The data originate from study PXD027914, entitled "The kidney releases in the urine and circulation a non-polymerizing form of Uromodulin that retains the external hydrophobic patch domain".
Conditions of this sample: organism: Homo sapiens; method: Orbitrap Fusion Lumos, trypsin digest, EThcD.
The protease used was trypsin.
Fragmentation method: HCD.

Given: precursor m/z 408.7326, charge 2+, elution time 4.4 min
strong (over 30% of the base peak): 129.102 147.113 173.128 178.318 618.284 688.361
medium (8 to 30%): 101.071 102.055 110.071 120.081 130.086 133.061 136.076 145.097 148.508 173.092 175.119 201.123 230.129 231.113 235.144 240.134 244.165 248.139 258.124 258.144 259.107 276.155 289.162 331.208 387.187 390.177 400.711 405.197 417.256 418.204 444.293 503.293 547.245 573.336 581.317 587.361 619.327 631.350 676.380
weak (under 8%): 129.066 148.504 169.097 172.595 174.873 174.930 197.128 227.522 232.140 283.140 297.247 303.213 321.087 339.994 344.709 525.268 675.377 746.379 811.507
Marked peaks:
175.119: y1
232.140: y2
331.208: y3
444.293: y4
573.336: y5
688.361: y6
102.055: E immonium
Rank 1: KDEIVGR
Assignment confidence: 0.90
Modified residues: none; Elemental formula: C34H61N11O12; Monoisotopic mass: 815.4501 Da; Intensity explained: 12%; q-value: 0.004; Measured neutral mass: 815.451 Da; Specificity: one end was not made by the enzyme; Residues whose order the peaks leave open: none